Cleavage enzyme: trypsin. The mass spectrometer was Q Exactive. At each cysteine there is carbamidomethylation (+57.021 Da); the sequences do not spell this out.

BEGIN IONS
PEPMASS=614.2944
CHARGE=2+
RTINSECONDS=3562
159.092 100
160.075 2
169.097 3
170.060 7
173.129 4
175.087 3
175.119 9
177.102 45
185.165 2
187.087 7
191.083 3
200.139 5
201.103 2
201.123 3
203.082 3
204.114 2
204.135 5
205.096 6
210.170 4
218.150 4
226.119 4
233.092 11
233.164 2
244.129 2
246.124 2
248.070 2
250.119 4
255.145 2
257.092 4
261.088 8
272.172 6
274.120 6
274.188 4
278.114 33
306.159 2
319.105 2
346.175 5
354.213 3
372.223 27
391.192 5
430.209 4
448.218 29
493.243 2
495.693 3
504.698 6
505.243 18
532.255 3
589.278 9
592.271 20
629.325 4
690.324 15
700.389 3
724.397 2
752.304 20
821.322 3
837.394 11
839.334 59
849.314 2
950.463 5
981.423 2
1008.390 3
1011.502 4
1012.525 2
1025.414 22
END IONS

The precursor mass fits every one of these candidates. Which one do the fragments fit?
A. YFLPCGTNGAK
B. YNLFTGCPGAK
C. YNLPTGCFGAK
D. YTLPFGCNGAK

Selected: B, YNLFTGCPGAK.

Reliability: confident, 99%
What each peak is: 218.150 = y2, 372.223 = y4, 532.255 = y5, 589.278 = y6, 690.324 = y7, 837.394 = y8, 950.463 = y9, 278.114 = b2, 391.192 = b3, 200.139 = y2-H2O, 201.123 = y2-NH3, 354.213 = y4-H2O, 261.088 = b2-NH3, 839.334 = b7-NH3, 250.119 = a2, 226.119 = internal PGA, 319.105 = internal TGC